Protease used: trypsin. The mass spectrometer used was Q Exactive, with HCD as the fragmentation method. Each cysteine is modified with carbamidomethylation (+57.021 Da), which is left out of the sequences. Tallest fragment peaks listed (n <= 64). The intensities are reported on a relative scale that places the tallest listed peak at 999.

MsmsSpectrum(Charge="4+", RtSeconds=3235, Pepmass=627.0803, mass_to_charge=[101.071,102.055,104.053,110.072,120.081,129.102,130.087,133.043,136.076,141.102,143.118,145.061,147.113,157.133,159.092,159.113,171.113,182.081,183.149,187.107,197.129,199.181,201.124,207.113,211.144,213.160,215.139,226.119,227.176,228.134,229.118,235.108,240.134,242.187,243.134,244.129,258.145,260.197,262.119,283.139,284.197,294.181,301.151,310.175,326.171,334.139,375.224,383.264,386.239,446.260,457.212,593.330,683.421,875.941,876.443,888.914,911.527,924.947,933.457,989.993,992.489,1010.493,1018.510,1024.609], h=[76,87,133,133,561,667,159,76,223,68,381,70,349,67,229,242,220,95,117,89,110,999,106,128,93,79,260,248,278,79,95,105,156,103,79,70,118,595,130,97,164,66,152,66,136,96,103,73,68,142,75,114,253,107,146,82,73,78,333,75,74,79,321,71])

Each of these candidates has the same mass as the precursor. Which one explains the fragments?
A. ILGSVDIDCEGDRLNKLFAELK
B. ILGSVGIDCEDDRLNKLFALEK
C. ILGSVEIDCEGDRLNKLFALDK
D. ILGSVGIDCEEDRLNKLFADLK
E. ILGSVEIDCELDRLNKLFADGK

ILGSVGIDCEEDRLNKLFADLK, option D.

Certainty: firm, 99%
Fragment annotation:
199.181,a2+
129.102,y1-H2O+
260.197,y2+
120.081,F immonium
143.118,LG-CO internal
147.113,y1+
933.457,y15++
1018.510,y17++
227.176,b2+
226.119,GSV-H2O internal
159.113,SV-CO internal
171.113,LG internal
284.197,b3+
130.087,y1-NH3+
240.134,LGS-H2O internal
301.151,GSVG internal
876.443,y14++ 13C
446.260,y4+
258.145,LGS internal
593.330,y5+
875.941,y14++
201.124,ID-CO internal
242.187,y2-H2O+
375.224,y3+
334.139,FAD internal
229.118,ID internal
187.107,SV internal
102.055,E immonium
228.134,LN internal
924.947,y15-NH3++
133.043,C(cam) immonium
989.993,y16++
244.129,GSV internal
145.061,GS internal